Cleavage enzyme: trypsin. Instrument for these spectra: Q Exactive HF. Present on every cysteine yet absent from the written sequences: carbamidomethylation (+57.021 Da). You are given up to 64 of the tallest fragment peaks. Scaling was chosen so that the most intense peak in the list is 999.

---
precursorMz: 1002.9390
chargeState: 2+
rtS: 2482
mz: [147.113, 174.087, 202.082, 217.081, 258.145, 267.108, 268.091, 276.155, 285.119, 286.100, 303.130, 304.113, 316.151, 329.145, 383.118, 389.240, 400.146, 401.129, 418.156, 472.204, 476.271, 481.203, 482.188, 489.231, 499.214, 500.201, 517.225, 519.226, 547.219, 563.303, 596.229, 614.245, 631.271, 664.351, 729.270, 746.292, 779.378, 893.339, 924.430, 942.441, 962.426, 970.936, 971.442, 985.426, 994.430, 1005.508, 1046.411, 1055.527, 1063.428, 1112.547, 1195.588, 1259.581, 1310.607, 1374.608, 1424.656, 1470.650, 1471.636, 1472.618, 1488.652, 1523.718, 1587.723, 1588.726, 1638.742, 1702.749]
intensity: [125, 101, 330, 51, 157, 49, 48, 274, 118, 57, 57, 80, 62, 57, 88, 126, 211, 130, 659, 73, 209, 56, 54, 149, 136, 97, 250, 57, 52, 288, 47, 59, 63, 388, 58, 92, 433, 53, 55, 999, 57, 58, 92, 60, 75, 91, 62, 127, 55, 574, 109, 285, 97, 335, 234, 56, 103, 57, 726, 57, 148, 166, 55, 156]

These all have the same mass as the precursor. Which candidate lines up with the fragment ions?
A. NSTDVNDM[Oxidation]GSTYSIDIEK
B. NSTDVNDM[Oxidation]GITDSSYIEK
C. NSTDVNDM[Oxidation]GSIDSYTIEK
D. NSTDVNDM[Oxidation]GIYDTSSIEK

NSTDVNDM[Oxidation]GIYDTSSIEK, choice D. Matched b and y ions by option: 17 for A, 19 for B, 17 for C and 23 for D.

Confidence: very high, 99%
Matched peaks:
ion	m/z
y1	147.113
y2	276.155
y3	389.240
y4	476.271
y5	563.303
y6	664.351
y7	779.378
y8	942.441
y9	1055.527
y10	1112.547
y11	1259.581
y12	1374.608
y13	1488.652
y14	1587.723
y15	1702.749
b2	202.082
b3	303.130
b4	418.156
b5	517.225
b6	631.271
b7	746.292
b8	893.339
b10	1063.428
y2-H2O	258.145
y8-H2O	924.430
y11-CH4SO	1195.588
y12-CH4SO	1310.607
y13-CH4SO	1424.656
y13-H2O	1470.650
y13-NH3	1471.636
y14-CH4SO	1523.718
y15-CH4SO	1638.742
b3-H2O	285.119
b3-NH3	286.100
b4-H2O	400.146
b4-NH3	401.129
b5-H2O	499.214
b5-NH3	500.201
b6-NH3	614.245
b7-NH3	729.270
b10-NH3	1046.411
a2	174.087
a5	489.231
precursor-CH4SO²⁺	970.936
precursor-NH3²⁺	994.430
internal-TD	217.081
internal-STD	304.113
internal-TDV	316.151
internal-DVN	329.145
precursor-CH4SO²⁺+i	971.442
y14+i	1588.726